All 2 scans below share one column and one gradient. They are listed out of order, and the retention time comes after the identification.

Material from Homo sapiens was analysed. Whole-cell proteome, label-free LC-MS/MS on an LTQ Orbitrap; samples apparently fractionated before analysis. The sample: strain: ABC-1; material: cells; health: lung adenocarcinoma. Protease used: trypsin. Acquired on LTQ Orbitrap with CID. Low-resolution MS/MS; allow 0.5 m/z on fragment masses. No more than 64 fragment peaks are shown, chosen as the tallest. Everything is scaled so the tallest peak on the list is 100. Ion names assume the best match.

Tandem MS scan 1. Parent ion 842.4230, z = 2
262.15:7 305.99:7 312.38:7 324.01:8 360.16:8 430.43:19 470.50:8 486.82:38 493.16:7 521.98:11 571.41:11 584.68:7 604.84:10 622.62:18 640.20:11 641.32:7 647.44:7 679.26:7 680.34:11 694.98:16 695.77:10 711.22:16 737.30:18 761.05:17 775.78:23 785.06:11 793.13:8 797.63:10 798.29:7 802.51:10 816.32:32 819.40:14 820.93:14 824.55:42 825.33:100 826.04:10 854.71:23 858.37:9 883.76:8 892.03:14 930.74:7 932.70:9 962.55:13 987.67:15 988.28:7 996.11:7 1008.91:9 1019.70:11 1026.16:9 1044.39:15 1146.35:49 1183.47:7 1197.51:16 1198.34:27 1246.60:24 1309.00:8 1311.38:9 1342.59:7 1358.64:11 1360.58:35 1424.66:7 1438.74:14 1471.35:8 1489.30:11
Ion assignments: 802.51 [y7] | 987.67 [y9 +GQ] | 1044.39 [y10 +G] | 1246.60 [y12 +TT] | 1360.58 [y13 +N] | 324.01 [b3 +GHE] | 640.20 [b6 +NTT] | 1197.51 [b12] | 1311.38 [b13 +N] | 1424.66 [b14 +L] | 1342.59 [y13-18] | 305.99 [b3-18] | 521.98 [b5-17] | 679.26 [b7-18] | 680.34 [b7-17] | 737.30 [b8-17]
Best hit: GHENTTGGQSLDNLIK, 99%
RT (min): 44.7

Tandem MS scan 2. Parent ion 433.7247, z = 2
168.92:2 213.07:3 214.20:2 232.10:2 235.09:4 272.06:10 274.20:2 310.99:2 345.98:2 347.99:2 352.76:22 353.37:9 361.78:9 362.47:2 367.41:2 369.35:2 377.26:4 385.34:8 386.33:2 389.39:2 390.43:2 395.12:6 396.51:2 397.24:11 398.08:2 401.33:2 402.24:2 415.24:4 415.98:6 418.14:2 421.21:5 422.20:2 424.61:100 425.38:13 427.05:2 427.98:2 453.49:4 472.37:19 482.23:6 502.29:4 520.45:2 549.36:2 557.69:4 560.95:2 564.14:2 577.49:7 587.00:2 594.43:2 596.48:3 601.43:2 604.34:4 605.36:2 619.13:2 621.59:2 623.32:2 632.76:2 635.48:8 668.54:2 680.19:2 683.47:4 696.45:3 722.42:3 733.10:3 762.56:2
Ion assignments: 272.06 [y2 +PR] | 385.34 [y3 +L] | 472.37 [y4 +S] | 635.48 [y5 +Y] | 722.42 [y6 +S] | 361.78 [y6^2+] | 395.12 [b4] | 482.23 [b5 +S] | 352.76 [y6-18^2+] | 377.26 [b4-18] | 424.61 [precursor-18^2+] | 386.33 [y3 isotope]
Best hit: SGSYSLPR, 99%
RT (min): 31.8